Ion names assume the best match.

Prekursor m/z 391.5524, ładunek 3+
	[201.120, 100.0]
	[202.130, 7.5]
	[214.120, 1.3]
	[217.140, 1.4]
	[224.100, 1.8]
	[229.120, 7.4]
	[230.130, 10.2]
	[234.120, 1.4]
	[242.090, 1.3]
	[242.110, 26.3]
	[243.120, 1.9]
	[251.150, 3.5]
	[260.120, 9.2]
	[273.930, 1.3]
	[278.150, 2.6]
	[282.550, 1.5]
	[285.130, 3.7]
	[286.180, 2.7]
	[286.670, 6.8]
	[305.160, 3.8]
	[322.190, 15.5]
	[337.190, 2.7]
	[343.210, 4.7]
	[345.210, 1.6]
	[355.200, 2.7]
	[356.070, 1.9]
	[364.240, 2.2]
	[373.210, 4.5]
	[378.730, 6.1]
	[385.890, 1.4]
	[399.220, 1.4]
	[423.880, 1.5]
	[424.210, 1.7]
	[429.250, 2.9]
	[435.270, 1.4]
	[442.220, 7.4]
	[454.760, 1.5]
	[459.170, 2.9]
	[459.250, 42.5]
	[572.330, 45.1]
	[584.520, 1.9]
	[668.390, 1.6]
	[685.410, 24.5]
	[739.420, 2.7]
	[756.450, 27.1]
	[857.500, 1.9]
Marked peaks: 322.190 [y2 +FR], 459.250 [y3 +H], 230.130 [y3²⁺], 572.330 [y4 +I], 286.670 [y4²⁺], 685.410 [y5 +L], 343.210 [y5²⁺], 756.450 [y6 +A], 378.730 [y6²⁺], 857.500 [y7 +T], 429.250 [y7²⁺], 229.120 [b2 +DL], 305.160 [y2-NH3], 442.220 [y3-NH3], 278.150 [y4-NH3²⁺], 668.390 [y5-NH3], 739.420 [y6-NH3], 201.120 [a2], 251.150 [internal IH], 373.210 [internal LSTA], 435.270 [internal ALIH]
Peptide: DLSTALIHFR (confidence 99%)
Formula: C53H85N15O15; Monoisotopic mass: 1171.6350 Da; Precursor error: +0.4 ppm; Cleavages seen: 7 of 9; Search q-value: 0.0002; Protein match: Microsomal glutathione S-transferase 1 (Mgst1, P08011); Organism: Rattus norvegicus; Termini: one end was not made by the enzyme

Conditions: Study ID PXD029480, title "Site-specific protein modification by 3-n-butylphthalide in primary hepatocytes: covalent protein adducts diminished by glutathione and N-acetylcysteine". The biological material was derived from Rattus norvegicus. The study compares the hepatotoxicity of 3-n-butylphthalide and its major metabolites in primary human and rat hepatocytes, and maps covalent protein adducts formed by the reactive metabolite 3-OH-NBP. It also tests whether glutathione or N-acetylcysteine reduces these adducts. The single deposited run appears to be a control sample from rat hepatocytes. The proteins underwent trypsin digestion. The measurements were made on Q Exactive HF-X.